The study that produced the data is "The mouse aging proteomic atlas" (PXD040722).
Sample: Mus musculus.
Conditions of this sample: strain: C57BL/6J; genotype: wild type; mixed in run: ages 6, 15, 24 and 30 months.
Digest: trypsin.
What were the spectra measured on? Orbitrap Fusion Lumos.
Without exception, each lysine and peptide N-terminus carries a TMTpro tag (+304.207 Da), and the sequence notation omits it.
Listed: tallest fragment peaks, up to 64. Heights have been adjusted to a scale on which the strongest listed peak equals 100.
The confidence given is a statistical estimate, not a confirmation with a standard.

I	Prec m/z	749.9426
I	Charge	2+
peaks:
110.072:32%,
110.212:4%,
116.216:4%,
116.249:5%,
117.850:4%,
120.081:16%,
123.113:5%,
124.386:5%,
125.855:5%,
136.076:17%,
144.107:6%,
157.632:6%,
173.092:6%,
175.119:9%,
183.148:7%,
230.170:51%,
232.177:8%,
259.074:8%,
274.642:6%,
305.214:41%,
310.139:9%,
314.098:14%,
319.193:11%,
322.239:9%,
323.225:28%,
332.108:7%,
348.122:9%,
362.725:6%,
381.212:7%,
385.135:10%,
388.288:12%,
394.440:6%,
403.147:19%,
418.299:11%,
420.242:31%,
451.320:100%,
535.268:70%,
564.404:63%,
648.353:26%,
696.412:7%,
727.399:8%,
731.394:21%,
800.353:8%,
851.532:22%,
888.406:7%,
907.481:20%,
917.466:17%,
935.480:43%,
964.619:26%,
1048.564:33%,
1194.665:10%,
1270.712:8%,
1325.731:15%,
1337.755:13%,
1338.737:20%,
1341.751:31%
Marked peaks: 451.320 = y1+; 535.268 = b2+; 564.404 = y2+; 935.480 = b5+; 305.214 = whole tag; 1048.564 = b6+; 420.242 = b1+; 964.619 = y5+; 648.353 = b3+; 851.532 = y4+; 731.394 = b4-H2O+; 907.481 = a5+; 917.466 = b5-H2O+
Ranking:
  DDLTWLK (fairly confident)
Monoisotopic mass: 1497.8688 Da
Precursor mass error: +1.2 ppm
Explained intensity: 51%
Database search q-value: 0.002
Source protein: Nebulin (Neb, A0A571BF58)
Species: Mus musculus